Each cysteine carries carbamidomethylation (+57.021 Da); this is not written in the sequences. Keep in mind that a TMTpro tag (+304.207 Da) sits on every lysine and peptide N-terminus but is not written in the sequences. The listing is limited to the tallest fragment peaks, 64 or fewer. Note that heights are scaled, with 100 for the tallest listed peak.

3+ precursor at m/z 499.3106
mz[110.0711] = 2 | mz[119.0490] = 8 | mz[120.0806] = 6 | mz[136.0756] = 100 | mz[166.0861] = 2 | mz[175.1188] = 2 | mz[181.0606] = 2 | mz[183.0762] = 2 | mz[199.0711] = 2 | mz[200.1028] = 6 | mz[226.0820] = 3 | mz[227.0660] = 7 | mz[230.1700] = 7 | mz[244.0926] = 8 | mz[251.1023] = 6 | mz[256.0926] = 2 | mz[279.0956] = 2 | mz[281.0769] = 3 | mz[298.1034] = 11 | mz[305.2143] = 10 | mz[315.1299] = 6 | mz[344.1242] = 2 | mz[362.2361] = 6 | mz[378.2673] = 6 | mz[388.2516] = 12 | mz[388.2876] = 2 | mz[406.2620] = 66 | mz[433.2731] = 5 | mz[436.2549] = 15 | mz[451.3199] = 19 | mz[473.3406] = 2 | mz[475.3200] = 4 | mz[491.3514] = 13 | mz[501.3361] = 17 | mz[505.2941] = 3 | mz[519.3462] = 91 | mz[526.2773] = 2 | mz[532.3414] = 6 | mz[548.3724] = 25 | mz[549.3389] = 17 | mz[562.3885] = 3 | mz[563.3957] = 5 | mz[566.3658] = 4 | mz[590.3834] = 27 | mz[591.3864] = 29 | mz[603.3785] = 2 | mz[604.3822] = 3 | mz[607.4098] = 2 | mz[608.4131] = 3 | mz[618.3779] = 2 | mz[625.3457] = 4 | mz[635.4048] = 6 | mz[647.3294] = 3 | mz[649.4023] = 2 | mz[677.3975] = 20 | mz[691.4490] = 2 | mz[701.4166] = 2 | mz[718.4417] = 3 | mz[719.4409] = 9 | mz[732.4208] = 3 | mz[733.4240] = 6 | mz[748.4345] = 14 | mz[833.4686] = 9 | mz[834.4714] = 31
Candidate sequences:
  MLQAISPK	75%
  MLQALSPK	20%
The sequence fits with Ile and with Leu.
Observed mass: 1494.910 Da
Annotated peaks (first sequence): 548.3724 is y2, 677.3975 is b3, 451.3199 is y1, 549.3389 is b2, 436.2549 is b1, 748.4345 is b4, 305.2143 is tag ion, 635.4048 is y3, 649.4023 is a3, 618.3779 is y3-NH3

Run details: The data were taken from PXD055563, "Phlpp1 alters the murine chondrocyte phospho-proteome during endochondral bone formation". The sample was obtained from Mus musculus. The sample: material: chondrocytes; extract: total protein (unenriched); fraction: 09. Digestion was done with trypsin. The instrument used was Orbitrap Fusion Lumos.